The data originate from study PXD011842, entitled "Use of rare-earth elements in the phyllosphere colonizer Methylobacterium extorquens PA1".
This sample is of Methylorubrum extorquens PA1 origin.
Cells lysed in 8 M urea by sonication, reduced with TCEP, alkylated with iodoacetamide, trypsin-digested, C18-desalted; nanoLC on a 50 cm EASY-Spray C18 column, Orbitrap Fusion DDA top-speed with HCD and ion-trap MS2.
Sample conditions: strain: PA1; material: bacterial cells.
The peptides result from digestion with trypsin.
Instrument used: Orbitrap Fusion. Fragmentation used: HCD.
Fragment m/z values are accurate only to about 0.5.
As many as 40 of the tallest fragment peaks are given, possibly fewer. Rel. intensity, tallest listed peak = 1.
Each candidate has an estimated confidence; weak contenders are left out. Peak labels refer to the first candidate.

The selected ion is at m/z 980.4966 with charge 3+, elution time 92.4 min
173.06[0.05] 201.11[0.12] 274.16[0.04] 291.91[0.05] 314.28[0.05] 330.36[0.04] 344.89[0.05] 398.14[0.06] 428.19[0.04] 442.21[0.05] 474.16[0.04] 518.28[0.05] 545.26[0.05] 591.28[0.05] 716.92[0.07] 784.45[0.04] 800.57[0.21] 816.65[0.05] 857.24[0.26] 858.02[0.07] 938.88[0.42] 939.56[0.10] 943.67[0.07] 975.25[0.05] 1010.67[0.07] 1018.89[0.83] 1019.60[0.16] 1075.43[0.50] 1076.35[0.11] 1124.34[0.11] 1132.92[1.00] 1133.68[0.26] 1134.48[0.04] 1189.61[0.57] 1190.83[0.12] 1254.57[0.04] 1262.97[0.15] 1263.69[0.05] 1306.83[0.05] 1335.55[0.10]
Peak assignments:
ion	m/z
a2	173.06
b2	201.11
y2-NH3	314.28
b5-H2O	398.14
y7 2+	442.21
b6-H2O	545.26
y15 2+	857.24
y16 2+	938.88
y17 2+	1018.89
y18 2+	1075.43
y19 2+	1132.92
y20 2+	1189.61
y21 2+	1262.97
Candidates:
* AEAGSFLDLC[Carbamidomethyl]YNPAFATEVTLQPIRR [probable]
Elemental formula: C131H203N35O40S
Intensity explained: 66%
Bonds covered: 9 of 25
From protein: Uroporphyrinogen decarboxylase (hemE, A0AAX3WLZ1)
Position in protein: 47-72
Measured neutral mass: 2938.468 Da
Order not fixed by the main ion series: A1-E2, A3-S5, N12-V19, T20-R26